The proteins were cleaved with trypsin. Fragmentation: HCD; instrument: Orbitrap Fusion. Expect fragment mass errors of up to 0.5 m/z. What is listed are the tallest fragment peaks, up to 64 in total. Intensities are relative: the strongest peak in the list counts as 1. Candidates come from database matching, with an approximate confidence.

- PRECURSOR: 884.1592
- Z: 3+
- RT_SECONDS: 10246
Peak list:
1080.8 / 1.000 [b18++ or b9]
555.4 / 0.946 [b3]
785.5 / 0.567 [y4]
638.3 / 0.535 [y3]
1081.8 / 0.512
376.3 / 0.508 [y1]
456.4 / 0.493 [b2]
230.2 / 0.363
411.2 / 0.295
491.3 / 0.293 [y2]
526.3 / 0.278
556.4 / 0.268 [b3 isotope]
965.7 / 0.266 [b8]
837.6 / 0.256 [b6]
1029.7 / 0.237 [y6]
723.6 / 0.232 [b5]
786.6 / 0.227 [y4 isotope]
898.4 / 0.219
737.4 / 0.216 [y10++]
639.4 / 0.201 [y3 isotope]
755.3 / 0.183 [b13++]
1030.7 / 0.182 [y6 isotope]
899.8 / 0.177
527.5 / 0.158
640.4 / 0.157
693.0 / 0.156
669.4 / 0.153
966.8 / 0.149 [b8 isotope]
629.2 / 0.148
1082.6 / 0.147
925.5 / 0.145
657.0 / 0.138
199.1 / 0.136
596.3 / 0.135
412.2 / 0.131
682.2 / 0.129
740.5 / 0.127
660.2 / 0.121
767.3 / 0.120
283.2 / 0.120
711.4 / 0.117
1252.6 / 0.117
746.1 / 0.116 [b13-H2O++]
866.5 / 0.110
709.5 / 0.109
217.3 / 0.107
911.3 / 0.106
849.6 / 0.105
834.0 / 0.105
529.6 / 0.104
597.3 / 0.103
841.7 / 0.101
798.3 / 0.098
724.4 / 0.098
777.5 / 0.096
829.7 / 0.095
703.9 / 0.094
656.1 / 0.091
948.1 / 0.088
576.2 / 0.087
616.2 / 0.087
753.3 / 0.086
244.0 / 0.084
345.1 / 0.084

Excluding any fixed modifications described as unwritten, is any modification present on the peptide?
Affirmative: a TMT 6/10/11-plex tag on the N-terminus and a TMT 6/10/11-plex tag on K20.

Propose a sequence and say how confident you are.
[TMT6plex]-LLVPANGADPTETLMLFFDK[TMT6plex] - very high, 99%

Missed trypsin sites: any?
Zero.

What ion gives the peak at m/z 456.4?
The signal at m/z 456.4 is annotated b2: the first 2 residues (LL), charge 1+.

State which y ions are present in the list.
y1, y2, y3, y4, y6 and y10.